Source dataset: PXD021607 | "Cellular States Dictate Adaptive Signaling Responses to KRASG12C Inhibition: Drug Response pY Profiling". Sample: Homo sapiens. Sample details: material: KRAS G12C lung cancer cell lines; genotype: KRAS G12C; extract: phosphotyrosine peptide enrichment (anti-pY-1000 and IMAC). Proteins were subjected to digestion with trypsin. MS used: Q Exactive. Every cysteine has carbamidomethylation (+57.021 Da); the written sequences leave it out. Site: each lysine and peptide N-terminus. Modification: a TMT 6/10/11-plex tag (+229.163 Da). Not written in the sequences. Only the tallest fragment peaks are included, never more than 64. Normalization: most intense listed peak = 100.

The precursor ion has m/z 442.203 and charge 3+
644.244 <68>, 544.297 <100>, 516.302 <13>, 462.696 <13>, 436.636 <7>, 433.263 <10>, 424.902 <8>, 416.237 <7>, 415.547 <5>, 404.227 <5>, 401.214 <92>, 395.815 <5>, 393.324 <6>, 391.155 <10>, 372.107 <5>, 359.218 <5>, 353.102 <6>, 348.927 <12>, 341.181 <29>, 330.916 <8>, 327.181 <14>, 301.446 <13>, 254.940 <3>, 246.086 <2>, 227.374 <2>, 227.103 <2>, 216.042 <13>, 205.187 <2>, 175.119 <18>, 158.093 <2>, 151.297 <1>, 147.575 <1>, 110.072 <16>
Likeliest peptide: EGQHY(ph)PER (secure)
PTMs: phosphorylation on Y5; Formula: C51[13C]4H83N15[15N]O20P; Share of listed intensity explained: 77%; Cleavages seen: 6 of 7; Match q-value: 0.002; From protein: Scaffold attachment factor B1 (SAFB, Q15424); Protein positions: 776-783; Precursor neutral mass: 1323.587 Da; Stretches of unproven order: P6-E7
Labelled peaks:
| m/z | ion |
|---|---|
| 175.119 | y1 +R |
| 401.214 | y3 +PE |
| 644.244 | y4 +Y(ph) |
| 391.155 | y5(2+) +H |
| 359.218 | b1 +E |
| 416.237 | b2 +G |
| 544.297 | b3 +Q |
| 341.181 | b4(2+) +H |
| 462.696 | b5(2+) +Y(ph) |
| 158.093 | y1-17 |
| 516.302 | a3 |
| 227.103 | PE internal |
| 110.072 | imm(H) |
| 216.042 | imm(Y(ph)) |